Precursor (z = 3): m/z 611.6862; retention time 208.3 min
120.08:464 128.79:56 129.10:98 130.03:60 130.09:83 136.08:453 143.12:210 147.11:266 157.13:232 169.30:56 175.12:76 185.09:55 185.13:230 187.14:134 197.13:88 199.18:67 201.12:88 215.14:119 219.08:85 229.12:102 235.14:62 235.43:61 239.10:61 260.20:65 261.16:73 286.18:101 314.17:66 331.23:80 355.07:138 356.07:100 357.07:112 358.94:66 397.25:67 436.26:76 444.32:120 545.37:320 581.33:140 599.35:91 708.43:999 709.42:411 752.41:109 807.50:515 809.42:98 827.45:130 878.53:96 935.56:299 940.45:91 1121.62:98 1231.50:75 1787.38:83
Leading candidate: LATIEALDAGAVYTLALK
Certainty: high, 99%
Could also be: none
From protein: Cytosolic 10-formyltetrahydrofolate dehydrogenase (ALDH1L1, O75891)
Location: 503-520
Species: Homo sapiens
Measured neutral mass: 1832.037 Da
Order not shown by the fragments: L1-A2, I4-A6
What each peak is: 147.11 y1; 260.20 y2; 331.23 y3; 444.32 y4; 545.37 y5; 708.43 y6; 807.50 y7; 878.53 y8; 935.56 y9; 1121.62 y11; 185.13 b2; 286.18 b3; 599.35 b6; 827.45 b8; 129.10 y1-H2O; 130.09 y1-NH3; 581.33 b6-H2O; 157.13 a2; 187.14 int(TI-CO); 197.13 int(TI-H2O); 201.12 int(LD-CO); 215.14 int(TI); 229.12 int(LD); 314.17 int(IEA); 136.08 imm Y

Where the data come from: This sample is of Homo sapiens origin. Recorded for this sample: method: Q Exactive, LC-MS/MS. Ions fragmented via HCD.